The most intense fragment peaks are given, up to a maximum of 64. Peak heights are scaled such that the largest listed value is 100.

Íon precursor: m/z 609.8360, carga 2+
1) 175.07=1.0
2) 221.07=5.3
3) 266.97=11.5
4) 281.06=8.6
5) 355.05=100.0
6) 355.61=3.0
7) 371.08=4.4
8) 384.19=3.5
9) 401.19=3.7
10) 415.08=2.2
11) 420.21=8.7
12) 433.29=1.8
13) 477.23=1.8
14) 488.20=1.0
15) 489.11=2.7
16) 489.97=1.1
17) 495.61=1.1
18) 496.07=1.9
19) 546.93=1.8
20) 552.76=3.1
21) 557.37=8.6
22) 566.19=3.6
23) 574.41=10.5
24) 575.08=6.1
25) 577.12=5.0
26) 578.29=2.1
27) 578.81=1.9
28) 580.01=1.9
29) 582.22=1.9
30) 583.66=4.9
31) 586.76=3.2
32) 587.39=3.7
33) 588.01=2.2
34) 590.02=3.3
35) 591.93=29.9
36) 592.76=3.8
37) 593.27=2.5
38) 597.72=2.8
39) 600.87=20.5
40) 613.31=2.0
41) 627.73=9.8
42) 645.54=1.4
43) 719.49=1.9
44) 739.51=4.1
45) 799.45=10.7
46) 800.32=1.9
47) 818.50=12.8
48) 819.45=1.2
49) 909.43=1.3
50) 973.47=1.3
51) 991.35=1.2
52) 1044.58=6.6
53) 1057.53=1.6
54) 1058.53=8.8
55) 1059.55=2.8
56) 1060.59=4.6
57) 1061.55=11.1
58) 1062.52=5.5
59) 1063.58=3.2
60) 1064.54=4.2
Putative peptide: (tmtpro)-DGELVPER (98%)
Monoisotopic mass: 1217.6577 Da | Mass error: -0.2 ppm | Bonds covered: 3 of 7 | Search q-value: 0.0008 | From protein: Mannosylglycerate hydrolase MGH1-like glycoside hydrolase domain-containing protein (KY5_2556c, A0A291Q814) | Location: 335-342 | Taxon: Streptomyces formicae | Order taken from the database: G2-V5, P6-E7
Peak labels: 384.19: y3-17, 401.19: y3, 420.21: b1, 600.87: prec-18^2, 799.45: y7, 818.50: b5, 819.45: b5 isotope, 1044.58: b7

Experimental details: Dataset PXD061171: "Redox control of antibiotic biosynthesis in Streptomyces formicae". The sample under study is from Streptomyces formicae. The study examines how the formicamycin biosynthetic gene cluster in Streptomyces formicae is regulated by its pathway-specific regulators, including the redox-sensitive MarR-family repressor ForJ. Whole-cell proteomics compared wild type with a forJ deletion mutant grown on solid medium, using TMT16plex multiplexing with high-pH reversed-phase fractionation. Experimental condition: material: whole-cell biomass; medium: SFM agar; time: 5 days growth. Digestion protease: trypsin. Mass spectrometer: Orbitrap Eclipse. Fragmentation method: CID. Fragments were measured at unit resolution, so match them within 0.5 m/z.